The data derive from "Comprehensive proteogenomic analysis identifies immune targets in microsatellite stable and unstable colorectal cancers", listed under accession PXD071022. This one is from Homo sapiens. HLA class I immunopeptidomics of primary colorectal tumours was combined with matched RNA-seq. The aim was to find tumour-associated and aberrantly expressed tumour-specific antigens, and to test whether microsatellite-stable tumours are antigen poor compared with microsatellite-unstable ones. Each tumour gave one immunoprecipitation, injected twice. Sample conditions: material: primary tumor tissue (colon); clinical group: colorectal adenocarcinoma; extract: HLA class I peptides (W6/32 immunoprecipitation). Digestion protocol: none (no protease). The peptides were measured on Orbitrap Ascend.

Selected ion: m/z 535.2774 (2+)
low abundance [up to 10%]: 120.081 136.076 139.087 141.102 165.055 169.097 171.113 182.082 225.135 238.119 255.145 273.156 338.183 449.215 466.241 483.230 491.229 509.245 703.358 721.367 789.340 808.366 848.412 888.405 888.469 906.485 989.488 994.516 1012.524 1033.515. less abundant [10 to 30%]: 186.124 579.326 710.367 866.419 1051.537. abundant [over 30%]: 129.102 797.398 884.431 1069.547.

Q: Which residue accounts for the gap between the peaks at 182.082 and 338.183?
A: Difference 156.101, in line with arginine (R) (residue mass 156.101).

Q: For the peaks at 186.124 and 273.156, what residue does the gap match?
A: The spacing of 87.032 matches serine (S), whose residue mass is 87.032.

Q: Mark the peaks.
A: {"182.082": "y1 +Y", "338.183": "y2 +R", "466.241": "y3 +Q", "579.326": "y4 +I", "710.367": "y5 +M", "797.398": "y6 +S", "884.431": "y7 +S", "1012.524": "y8 +K", "186.124": "b2 +GK", "273.156": "b3 +S", "491.229": "b5 +SM", "888.469": "b8 +IQR", "449.215": "y3-17", "866.419": "y7-18", "994.516": "y8-18", "169.097": "b2-17", "255.145": "b3-18", "1069.547": "prec", "136.076": "immonium Y"}

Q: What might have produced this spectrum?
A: {"GKSSMIQRY": "near certain, 99%"}

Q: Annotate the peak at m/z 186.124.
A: The peak at m/z 186.124 is b2: the first 2 residues (GK), charge 1+.

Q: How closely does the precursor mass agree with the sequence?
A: With a calculated m/z of 535.2766, the error comes to +1.5 ppm.

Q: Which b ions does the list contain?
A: b2, b3, b5 and b8.